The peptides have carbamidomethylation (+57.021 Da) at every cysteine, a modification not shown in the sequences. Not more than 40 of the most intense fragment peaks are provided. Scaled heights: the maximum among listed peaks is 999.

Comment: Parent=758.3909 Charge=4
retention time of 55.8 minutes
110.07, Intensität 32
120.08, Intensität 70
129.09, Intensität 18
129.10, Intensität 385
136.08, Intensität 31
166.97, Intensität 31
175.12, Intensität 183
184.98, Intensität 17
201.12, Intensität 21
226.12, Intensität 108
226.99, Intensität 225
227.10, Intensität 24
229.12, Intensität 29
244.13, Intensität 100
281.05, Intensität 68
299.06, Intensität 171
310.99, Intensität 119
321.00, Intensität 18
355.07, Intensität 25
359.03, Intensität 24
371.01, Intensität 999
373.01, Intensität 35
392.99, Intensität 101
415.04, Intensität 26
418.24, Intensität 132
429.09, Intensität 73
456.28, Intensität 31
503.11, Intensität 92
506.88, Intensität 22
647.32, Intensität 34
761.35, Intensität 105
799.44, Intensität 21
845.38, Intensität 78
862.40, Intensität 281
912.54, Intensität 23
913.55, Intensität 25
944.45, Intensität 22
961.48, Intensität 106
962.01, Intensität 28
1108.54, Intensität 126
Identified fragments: 110.07 -> imm(H) | 120.08 -> imm(F) | 136.08 -> imm(Y) | 175.12 -> y(1) | 226.12 -> b(2)-H2O | 227.10 -> b(2)-NH3 | 244.13 -> b(2) | 418.24 -> y(3) | 456.28 -> b(4) | 647.32 -> y(5) | 761.35 -> y(6) | 845.38 -> y(7)-NH3 | 862.40 -> y(7) | 912.54 -> b(8) | 944.45 -> y(8)-NH3 | 961.48 -> y(8) | 962.01 -> b(16)++ | 1108.54 -> y(9)
What it could be: {"KDLVETLLHEM(+15.99)IHAYLFVTNNDKDR": "90%"}
Chemical formula: C134H212N36O42S; Mass error: +2.1 ppm; Explained intensity: 37%; Backbone bonds with an ion: 10 of 24; From protein: DNA-dependent metalloprotease SPRTN (SPRTN, Q9H040); Measured neutral mass: 3029.534 Da; Residues the ladder does not order: K1-D2, L3-V4, E5-L8, H9-L16, N21-D22, K23-D24

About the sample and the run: Taxonomy: Homo sapiens. The sample was digested using trypsin. Precursor fragmentation: HCD.